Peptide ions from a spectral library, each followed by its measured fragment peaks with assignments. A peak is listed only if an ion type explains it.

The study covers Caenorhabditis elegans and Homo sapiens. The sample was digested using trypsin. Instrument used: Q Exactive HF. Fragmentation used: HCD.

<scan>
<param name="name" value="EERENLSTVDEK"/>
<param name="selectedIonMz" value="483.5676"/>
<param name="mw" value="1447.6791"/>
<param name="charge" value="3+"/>
<m_z>102.056 129.102 130.087 147.113 258.145 276.156 391.182 490.253 591.300 640.269 658.276 678.328</m_z>
<rel>291 999 459 830 575 454 453 196 343 837 535 357</rel>
<ion>"a(1)" "y(1)-H2O" "y(1)-NH3" "y(1)" "y(2)-H2O" "y(2)" "y(3)" "y(4)" "y(5)" "b(5)-H2O" "b(5)" "y(6)"</ion>
</scan>
Posterior probability: 99%

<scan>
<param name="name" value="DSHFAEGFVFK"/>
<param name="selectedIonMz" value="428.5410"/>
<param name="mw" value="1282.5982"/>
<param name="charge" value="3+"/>
<m_z>102.055 110.072 120.081 129.102 130.087 147.113 177.102 205.097 219.149 225.098 247.145 276.171 285.133 294.181 304.166 322.114 340.125 393.250 487.194 558.232 597.344</m_z>
<rel>213 254 999 371 222 425 228 132 134 67 60 78 57 429 84 110 284 192 155 96 86</rel>
<ion>"imm(E)" "imm(H)" "imm(F)" "y(1)-H2O" "y(1)-NH3" "y(1)" "internal GF-CO" "internal GF" "internal FV-CO" "internal SH" "internal FV" "y(2)-H2O" "internal HF" "y(2)" "internal GFV" "b(3)-H2O" "b(3)" "y(3)" "b(4)" "b(5)" "y(5)"</ion>
</scan>
Posterior probability: 99%

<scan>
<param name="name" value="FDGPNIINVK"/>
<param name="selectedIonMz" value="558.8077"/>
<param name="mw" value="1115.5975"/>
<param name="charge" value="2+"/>
<m_z>84.081 86.097 87.056 88.040 120.081 127.087 129.102 130.086 147.113 155.082 199.181 212.103 227.175 228.135 235.108 246.182 263.102 269.124 325.185 343.197 360.224 382.209 399.247 473.310 586.390 700.440 797.478 854.516 969.532</m_z>
<rel>81 351 60 87 999 124 182 100 170 72 215 66 71 99 197 94 178 42 44 44 184 44 96 208 50 79 55 118 55</rel>
<ion>"imm(K-NH3)" "imm(L/I)" "imm(N)" "imm(D)" "imm(F)" "internal GP-CO" "y(1)-H2O" "y(1)-NH3" "y(1)" "internal GP" "internal II-CO" "internal PN" "internal II" "internal NI" "a(2)" "y(2)" "b(2)" "internal GPN" "internal PNI" "y(3)-NH3" "y(3)" "internal GPNI" "y(7)++" "y(4)" "y(5)" "y(6)" "y(7)" "y(8)" "y(9)"</ion>
</scan>
Posterior probability: 99%